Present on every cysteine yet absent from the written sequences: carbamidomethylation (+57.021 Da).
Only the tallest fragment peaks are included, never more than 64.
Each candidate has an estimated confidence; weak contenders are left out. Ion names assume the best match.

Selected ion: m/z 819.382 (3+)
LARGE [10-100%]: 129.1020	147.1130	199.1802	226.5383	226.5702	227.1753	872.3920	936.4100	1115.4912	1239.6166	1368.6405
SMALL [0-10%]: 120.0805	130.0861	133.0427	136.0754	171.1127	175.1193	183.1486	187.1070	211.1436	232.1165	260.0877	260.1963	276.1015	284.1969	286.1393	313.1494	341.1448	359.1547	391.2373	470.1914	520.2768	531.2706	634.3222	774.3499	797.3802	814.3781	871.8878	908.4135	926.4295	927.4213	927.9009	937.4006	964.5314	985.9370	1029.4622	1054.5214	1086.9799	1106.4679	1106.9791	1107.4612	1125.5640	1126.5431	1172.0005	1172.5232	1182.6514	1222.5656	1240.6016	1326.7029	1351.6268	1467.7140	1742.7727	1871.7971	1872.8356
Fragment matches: 199.1802 a2, 1115.4912 y19^2+, 227.1753 b2, 936.4100 y15^2+, 129.1020 y1-H2O, 1368.6405 y11, 1239.6166 y10, 147.1130 y1, 872.3920 y14^2+ 13C, 926.4295 y7, 260.1963 y2, 814.3781 y13^2+, 1054.5214 y8, 1029.4622 y17^2+, 871.8878 y14^2+, 985.9370 y16^2+, 797.3802 y6, 1106.9791 y19-NH3^2+, 133.0427 Imm-C(cam), 260.0877 internal-GDS, 1125.5640 y9, 634.3222 y5, 136.0754 Imm-Y, 1222.5656 y10-NH3, 130.0861 y1-NH3, 391.2373 y3, 1742.7727 y14, 1467.7140 y12, 1351.6268 y11-NH3, 908.4135 y7-H2O, 286.1393 internal-IGD, 359.1547 internal-GDSV, 927.9009 y15-NH3^2+, 1086.9799 y18^2+, 1106.4679 y19-H2O^2+, 171.1127 internal-IG, 1871.7971 y15, 187.1070 internal-SV, 520.2768 y4, 284.1969 b3
Leading candidate: IIGDSVEDCVENAKEYNEMIK (confidence 0.99)
Intensity explained: 74%; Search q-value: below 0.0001; Protein: Uncharacterized protein (Ferpe_0593, H9UB30); Protein's organism: Fervidobacterium pennivorans; Neutral mass: 2455.124 Da; Order not shown by the fragments: none

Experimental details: Sample organism: Fervidobacterium pennivorans DSM 9078. Sample details: strain: DSM 9078; genome: CP003260. Digestion protease: trypsin. Acquisition instrument: Orbitrap Exploris 480.